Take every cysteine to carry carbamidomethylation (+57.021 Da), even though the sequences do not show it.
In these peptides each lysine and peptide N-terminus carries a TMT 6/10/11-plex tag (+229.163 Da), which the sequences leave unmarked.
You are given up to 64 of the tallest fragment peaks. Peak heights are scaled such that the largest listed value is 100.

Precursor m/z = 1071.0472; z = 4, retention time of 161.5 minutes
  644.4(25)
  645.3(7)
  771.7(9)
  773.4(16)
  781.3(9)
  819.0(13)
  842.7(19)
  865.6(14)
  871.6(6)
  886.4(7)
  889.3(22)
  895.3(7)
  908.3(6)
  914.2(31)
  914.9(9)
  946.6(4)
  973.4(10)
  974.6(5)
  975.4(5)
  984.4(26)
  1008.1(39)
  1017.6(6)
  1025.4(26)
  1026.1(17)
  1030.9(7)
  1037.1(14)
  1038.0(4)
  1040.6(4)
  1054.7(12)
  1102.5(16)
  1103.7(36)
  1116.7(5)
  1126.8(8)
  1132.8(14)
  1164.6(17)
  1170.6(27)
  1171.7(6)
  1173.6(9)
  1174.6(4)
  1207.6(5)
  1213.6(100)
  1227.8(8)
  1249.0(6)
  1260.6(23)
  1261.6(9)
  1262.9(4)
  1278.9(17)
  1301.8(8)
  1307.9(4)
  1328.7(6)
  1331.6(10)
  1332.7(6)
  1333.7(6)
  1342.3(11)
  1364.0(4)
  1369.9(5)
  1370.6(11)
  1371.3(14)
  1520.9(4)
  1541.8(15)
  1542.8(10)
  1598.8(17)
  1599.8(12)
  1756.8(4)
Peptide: LSYEIPTEEGGDRYPLPGHLASAGPLASAESLEPVSWR (very high)
Modified residues: only the fixed ones
Calculated mass: 4280.1593 Da
Precursor mass error: +0.1 ppm
Explained intensity: 70%
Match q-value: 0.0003
Protein's organism: Homo sapiens
Residues whose order the peaks leave open: L1-D12, R13-L16, P17-H19, S22-A23, P25-L26, P34-R38
Identified fragments: y5 = 644.4 | y6 = 773.4 | y7 = 886.4 | y8 = 973.4 | y9 = 1102.5 | y10 = 1173.6 | y11 = 1260.6 | y12 = 1331.6 | y14 = 1541.8 | y15 = 1598.8 | y17 = 1756.8 | y22^2 = 1116.7 | b12 = 1520.9 | b16^2 = 1025.4 | b19^3 = 781.3 | b20^2 = 1227.8 | b20^3 = 819.0 | b21^3 = 842.7 | b23^2 = 1342.3 | b24^2 = 1370.6 | b24^3 = 914.2 | b26^3 = 984.4 | b27^3 = 1008.1 | b28^3 = 1037.1 | b30^3 = 1103.7 | b31^3 = 1132.8 | b33^3 = 1213.6 | b35^3 or y36-H2O^3 = 1278.9 | y5 iso1 = 645.3 | y8 iso1 = 974.6 | y10 iso1 = 1174.6 | y11 iso1 = 1261.6 | y12 iso1 = 1332.7 | y14 iso1 = 1542.8 | y15 iso1 = 1599.8

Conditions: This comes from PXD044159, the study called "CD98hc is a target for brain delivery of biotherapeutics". Source species: Homo sapiens. Proteolysis: trypsin. Fragmentation: CID; instrument: Orbitrap Fusion. Fragment m/z values are accurate only to about 0.5.